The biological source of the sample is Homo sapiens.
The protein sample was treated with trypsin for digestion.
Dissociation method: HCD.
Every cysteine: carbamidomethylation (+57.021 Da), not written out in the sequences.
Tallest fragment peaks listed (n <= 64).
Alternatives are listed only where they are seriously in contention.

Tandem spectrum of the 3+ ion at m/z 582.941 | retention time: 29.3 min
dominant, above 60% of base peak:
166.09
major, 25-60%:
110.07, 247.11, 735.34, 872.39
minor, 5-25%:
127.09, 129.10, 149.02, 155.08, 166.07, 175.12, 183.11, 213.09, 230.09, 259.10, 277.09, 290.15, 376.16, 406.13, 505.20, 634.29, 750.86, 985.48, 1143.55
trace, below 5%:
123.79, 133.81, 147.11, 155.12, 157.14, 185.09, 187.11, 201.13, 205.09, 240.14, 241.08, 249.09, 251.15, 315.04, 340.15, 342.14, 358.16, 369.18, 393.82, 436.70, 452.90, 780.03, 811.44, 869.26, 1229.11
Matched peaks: 175.12 -> y1, 290.15 -> y2, 634.29 -> y5, 735.34 -> y6, 872.39 -> y7, 436.70 -> y7++, 985.48 -> y8, 1143.55 -> y10, 750.86 -> y13++, 247.11 -> b2, 376.16 -> b3, 505.20 -> b4, 183.11 -> b2-CH4SO, 187.11 -> int VS, 249.09 -> int M(ox)E-CO, 251.15 -> int IH, 277.09 -> int M(ox)E, 340.15 -> int EEV-H2O, 358.16 -> int EEV, 406.13 -> int M(ox)EE, 110.07 -> immonium H
Possible peptides:
1. VM(ox)EEVSAIHTSQEDR, confident
Modifications: oxidation on M2
Explained intensity: 58%
Backbone bonds with an ion: 10 of 14
Source protein: Adenomatous polyposis coli protein (APC, P25054)
Protein positions: 890-904
Species: Homo sapiens
Precursor neutral mass: 1745.801 Da
Residues the ladder does not order: V1-M2, S6-A7, S11-E13